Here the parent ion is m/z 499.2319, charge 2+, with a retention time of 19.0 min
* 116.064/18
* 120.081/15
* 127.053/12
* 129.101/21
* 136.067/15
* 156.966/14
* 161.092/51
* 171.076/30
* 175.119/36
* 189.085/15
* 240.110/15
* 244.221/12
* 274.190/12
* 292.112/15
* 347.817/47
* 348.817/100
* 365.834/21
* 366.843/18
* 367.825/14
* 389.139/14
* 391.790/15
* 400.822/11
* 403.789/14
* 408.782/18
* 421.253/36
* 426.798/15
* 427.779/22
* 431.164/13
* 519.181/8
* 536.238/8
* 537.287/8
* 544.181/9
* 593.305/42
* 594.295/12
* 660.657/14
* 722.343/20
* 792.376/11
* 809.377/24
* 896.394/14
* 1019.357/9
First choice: TSSEGDFVR (0.99)
Formula: C41H64N12O17
Intensity explained: 36%
Bonds covered: 7 of 8
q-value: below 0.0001
Observed mass: 996.449 Da
Residues whose order the peaks leave open: G5-D6
Ion assignments: 175.119 (y1); 274.190 (y2); 421.253 (y3); 593.305 (y5); 722.343 (y6); 809.377 (y7); 896.394 (y8); 189.085 (b2); 171.076 (b2-18); 161.092 (a2); 120.081 (Imm-F)

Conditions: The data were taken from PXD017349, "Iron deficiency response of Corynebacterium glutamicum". Sample from Corynebacterium glutamicum ATCC 13032. The sample: strain: ATCC 13032; genotype: wild type; material: cells; medium: glucose minimal medium; time: late exponential phase; treatment: regular iron; dose: 36 µM iron. Proteolysis was carried out with trypsin. The instrument in this experiment was TripleTOF 6600.